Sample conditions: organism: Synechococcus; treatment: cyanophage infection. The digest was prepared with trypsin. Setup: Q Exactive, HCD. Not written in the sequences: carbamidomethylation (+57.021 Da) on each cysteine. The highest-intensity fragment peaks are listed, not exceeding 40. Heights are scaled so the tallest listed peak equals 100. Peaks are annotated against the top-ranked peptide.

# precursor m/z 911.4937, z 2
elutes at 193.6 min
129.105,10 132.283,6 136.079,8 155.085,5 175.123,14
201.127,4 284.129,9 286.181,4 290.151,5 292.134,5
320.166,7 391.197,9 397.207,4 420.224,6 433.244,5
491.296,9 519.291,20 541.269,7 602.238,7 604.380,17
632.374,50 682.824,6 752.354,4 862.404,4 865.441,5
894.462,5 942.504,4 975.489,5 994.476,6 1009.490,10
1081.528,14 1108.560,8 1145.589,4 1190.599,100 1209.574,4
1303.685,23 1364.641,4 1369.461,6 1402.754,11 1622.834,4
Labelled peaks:
752.35,y6
865.44,y7 +I
994.48,y8 +E
1190.60,y10 +PV
1303.69,y11 +I
1402.75,y12 +V
1622.83,y14 +GY
420.22,b4
519.29,b5 +V
632.37,b6 +I
491.30,a5
604.38,a6
391.20,AGYV internal
433.24,GYVI internal
Peptide call: KAGYVIPVEISVFEDR (0.99)
Formula: C84H132N20O25; Calculated monoisotopic mass: 1820.9672 Da; Termini: one end was not made by the enzyme; Stretches of unproven order: K1-A2, G3-Y4, P7-V8, S11-R16